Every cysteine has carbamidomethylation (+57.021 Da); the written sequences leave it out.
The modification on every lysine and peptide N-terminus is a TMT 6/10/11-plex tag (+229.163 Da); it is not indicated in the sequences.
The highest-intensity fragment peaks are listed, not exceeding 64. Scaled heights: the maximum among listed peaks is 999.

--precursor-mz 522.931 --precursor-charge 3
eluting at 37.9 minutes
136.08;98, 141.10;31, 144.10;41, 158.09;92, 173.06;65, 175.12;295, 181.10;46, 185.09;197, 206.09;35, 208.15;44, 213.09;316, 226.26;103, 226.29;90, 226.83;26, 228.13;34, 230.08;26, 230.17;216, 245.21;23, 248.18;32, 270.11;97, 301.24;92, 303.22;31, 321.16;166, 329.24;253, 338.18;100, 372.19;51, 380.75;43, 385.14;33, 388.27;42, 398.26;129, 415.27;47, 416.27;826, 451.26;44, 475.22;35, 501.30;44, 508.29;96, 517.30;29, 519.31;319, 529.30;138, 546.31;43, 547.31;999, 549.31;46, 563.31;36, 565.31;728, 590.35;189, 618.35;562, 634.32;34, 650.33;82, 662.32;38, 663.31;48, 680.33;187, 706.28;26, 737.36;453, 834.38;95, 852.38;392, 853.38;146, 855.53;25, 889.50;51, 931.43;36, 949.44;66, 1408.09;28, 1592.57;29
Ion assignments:
136.08: Y immonium
158.09: y1-NH3+
173.06: int DG
175.12: y1+
185.09: int PD-CO
213.09: int PD
228.13: int GGL
230.08: int GN(deam)G
230.17: intact tag
270.11: int PDG
301.24: a1+
321.16: y2-NH3+
329.24: b1+
338.18: y2+
385.14: int PDGN(deam)
388.27: a2+
398.26: b2-H2O+
416.27: b2+
451.26: y3+
475.22: y9++
508.29: y4+
519.31: a3+
529.30: b3-H2O+
547.31: b3+
565.31: y5+
590.35: a4+
618.35: b4+
663.31: y6-NH3+
680.33: y6+
737.36: y7+
834.38: y8-H2O+
852.38: y8+
931.43: y9-H2O+
949.44: y9+
Match: VSMAPDGN(deam)GGLYR
Confidence: high, 99%
Next best: -
Formula: C64[13C]4H108N17[15N]O22S
Explained intensity: 85%
Bond coverage: 12 of 12
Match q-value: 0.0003
Source protein: UDP-N-acetylhexosamine pyrophosphorylase (UAP1, Q16222)
Stretches of unproven order: none

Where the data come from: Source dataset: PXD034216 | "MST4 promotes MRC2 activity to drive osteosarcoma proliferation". The sample analysed here came from Homo sapiens. The sample: strain: SaOS-2; material: osteosarcoma cells; tmt mix: MST4 overexpression and empty vector control, three replicates each. Protein cleavage by trypsin. The peptide ions were fragmented by HCD; the mass spectrometer was Orbitrap Fusion.